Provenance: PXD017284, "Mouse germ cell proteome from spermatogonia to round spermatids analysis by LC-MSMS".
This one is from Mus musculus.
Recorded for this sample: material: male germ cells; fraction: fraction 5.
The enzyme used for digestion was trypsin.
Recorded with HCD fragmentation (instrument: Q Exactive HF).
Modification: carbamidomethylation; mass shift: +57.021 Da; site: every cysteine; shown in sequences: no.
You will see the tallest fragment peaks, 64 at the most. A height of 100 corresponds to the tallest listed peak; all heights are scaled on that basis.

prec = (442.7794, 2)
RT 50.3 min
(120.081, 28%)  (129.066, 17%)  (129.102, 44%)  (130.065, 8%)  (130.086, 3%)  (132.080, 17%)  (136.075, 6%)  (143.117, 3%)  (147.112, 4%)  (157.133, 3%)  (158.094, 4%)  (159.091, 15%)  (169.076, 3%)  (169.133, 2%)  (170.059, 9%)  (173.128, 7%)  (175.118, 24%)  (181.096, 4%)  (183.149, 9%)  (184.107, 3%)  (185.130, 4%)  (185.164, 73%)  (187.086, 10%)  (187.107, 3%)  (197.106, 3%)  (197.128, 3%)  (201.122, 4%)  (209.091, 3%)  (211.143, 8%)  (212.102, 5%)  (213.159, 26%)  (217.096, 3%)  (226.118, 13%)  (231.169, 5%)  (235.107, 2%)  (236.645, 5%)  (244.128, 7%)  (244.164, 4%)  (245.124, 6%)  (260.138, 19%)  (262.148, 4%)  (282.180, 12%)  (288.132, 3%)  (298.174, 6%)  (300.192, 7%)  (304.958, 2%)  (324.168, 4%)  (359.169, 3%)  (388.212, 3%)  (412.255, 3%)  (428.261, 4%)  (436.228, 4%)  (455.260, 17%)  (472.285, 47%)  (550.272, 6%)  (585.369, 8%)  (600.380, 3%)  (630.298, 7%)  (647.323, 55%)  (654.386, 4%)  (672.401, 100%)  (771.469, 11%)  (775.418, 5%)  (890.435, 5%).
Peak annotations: y1 (175.12) | y2 (262.15) | y4 (472.29) | y4^2 (236.65) | y5 (585.37) | y6 (672.40) | y7 (771.47) | b2 (213.16) | b3 (300.19) | y1-NH3 (158.09) | y2-NH3 (245.12) | y4-NH3 (455.26) | y6-H2O (654.39) | b3-H2O (282.18) | a2 (185.16) | internal-SL-CO (173.13) | internal-LP-CO (183.15) | internal-VS (187.11) | internal-SL (201.12) | internal-LP (211.14) | internal-SLP (298.17)
Proposed peptide: LVSLPLSR
Confidence: 0.99
Modifications: none
Elemental formula: C40H73N11O11
Calculated monoisotopic mass: 883.5491 Da
Bond coverage: 6 of 7
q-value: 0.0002
Source protein: Chromatin accessibility complex protein 1 (Chrac1, Q9JKP8)
Neutral mass: 883.544 Da
Residues the ladder does not order: P5-L6